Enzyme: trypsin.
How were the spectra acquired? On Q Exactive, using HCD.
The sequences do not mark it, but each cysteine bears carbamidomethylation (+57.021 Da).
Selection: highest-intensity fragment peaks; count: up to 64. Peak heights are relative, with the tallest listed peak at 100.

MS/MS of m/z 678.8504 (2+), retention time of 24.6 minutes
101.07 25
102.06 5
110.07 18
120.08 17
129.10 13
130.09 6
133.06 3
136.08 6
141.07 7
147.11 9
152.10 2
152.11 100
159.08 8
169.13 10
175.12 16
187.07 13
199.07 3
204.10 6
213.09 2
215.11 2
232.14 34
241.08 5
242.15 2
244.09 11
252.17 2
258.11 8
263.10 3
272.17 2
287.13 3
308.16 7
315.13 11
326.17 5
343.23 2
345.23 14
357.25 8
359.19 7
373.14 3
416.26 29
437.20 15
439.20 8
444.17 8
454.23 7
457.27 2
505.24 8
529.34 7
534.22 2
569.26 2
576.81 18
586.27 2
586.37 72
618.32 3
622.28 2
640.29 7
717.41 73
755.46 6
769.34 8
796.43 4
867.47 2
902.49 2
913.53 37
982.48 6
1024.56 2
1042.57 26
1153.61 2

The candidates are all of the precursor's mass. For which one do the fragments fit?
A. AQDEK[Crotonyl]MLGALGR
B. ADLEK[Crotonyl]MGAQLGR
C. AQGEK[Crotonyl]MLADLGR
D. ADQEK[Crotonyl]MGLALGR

D, namely ADQEK[Crotonyl]MGLALGR.

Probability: 99%
Interpreted peaks: 175.12 (y1), 232.14 (y2), 345.23 (y3), 416.26 (y4), 529.34 (y5), 586.37 (y6), 717.41 (y7), 913.53 (y8), 457.27 (y8^2), 1042.57 (y9), 187.07 (b2), 315.13 (b3), 444.17 (b4), 640.29 (b5), 215.11 (y2-NH3), 1024.56 (y9-H2O), 1153.61 (y10-NH3), 576.81 (y10-H2O^2), 622.28 (b5-H2O), 159.08 (a2), 287.13 (a3), 242.15 (internal GLA), 244.09 (internal DQ), 258.11 (internal QE), 308.16 (internal EK[Crotonyl]-H2O), 326.17 (internal EK[Crotonyl]), 373.14 (internal DQE), 454.23 (internal QEK[Crotonyl]), 569.26 (internal DQEK[Crotonyl]), 101.07 (immonium Q), 102.06 (immonium E)